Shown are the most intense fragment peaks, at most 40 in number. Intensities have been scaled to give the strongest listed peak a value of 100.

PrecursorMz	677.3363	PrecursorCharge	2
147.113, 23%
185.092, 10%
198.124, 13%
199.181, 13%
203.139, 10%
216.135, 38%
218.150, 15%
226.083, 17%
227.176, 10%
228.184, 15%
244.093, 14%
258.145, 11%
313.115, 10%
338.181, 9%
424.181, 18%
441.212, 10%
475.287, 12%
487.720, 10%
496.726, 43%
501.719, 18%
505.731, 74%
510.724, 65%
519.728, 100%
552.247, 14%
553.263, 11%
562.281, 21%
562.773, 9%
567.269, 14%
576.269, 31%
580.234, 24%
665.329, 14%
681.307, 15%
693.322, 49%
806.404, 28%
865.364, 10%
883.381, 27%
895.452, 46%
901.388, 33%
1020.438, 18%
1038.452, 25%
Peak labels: 203.139 y2; 895.452 y8; 244.093 b2; 901.388 b8; 1038.452 b9; 519.728 b9²⁺; 576.269 b10²⁺; 226.083 b2-H2O; 313.115 b3-H2O; 441.212 b4-H2O; 883.381 b8-H2O; 1020.438 b9-H2O; 510.724 b9-H2O²⁺; 567.269 b10-H2O²⁺; 198.124 int SK-H2O; 199.181 int LL-CO; 216.135 int SK; 227.176 int LL; 338.181 int SHL; 580.234 int PEESH; 693.322 int PEESHL
Top hit: ENSKPEESHLLA (high, 90%)
Mods: none; Chemical formula: C57H92N16O22; Calculated mass: 1352.6572 Da; Protein: Proenkephalin-A (PENK, P01210); Protein positions: 86-97; Measured neutral mass: 1352.658 Da; Order not shown by the fragments: E1-N2, S3-K4, P5-S8, L11-A12

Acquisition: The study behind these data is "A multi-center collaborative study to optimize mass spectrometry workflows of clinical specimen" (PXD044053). Sample from Homo sapiens. Proteins were cut into peptides with trypsin. Dissociation method: HCD.